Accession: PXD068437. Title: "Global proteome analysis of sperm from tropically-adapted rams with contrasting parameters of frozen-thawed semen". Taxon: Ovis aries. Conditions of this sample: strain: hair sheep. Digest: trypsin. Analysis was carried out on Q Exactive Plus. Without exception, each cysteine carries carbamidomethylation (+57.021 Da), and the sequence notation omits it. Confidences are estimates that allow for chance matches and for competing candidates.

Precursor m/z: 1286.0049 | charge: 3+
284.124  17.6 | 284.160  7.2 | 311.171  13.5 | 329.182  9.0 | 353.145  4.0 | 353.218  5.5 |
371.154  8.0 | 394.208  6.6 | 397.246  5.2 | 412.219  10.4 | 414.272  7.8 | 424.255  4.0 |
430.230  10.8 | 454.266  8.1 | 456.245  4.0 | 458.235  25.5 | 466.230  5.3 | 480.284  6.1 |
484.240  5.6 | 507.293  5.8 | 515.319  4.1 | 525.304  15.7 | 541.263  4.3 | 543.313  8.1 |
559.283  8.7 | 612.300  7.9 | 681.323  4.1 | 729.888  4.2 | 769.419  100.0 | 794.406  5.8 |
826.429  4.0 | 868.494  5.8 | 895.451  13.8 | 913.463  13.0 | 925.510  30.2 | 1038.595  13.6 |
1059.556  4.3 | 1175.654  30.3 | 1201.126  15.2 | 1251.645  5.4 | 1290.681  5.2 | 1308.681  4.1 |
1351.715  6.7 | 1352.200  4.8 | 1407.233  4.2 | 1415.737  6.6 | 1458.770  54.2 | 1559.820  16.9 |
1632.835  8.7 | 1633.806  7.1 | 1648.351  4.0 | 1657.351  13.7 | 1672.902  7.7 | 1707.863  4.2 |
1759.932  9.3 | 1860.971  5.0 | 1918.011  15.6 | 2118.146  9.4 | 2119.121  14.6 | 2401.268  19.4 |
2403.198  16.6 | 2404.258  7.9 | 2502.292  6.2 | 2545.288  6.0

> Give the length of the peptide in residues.
It has 40 residues.

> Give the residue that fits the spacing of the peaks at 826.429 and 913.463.
The peaks are 87.034 apart, matching serine (S) with residue mass 87.032.

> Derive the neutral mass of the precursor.
3854.993 Da, calculated as (m/z − 1.00728) × 3.

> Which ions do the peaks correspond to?
769.419: y7
1458.770: y14
1175.654: y11
925.510: y9
458.235: y4
284.124: internal PAD
1559.820: y15
525.304: b6-H2O
1918.011: y19
1201.126: y24 2+
895.451: b10-H2O
1657.351: y34 2+
1038.595: y10
311.171: b4-H2O
913.463: b10
1759.932: y17
329.182: b4
559.283: y5
543.313: b6
371.154: internal PADS
1672.902: y16
1351.715: y27 2+
1415.737: y29 2+
2502.292: y25
480.284: internal PLTPA
868.494: y8
484.240: internal PADSL
1251.645: y25 2+
1290.681: y12
1860.971: y18
1059.556: y21 2+
541.263: internal PADSLG
729.888: y14 2+
1707.863: y35 2+
1407.233: y29-NH3 2+
515.319: a6
1648.351: y34-H2O 2+
826.429: b9
424.255: b5-H2O

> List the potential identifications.
LGASLTPADSLGASLTPADSLGTSLTPADHLGVPLTPADR, 99%

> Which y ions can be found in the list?
y4, y5, y7, y8, y9, y10, y11, y12, y14, y15, y16, y17, y18, y19, y21, y24, y25, y27, y29, y34 and y35.

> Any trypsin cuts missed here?
No missed cleavages.

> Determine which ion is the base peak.
You are looking at y7 at m/z 769.419, which corresponds to the last 7 residues (PLTPADR), charge 1+.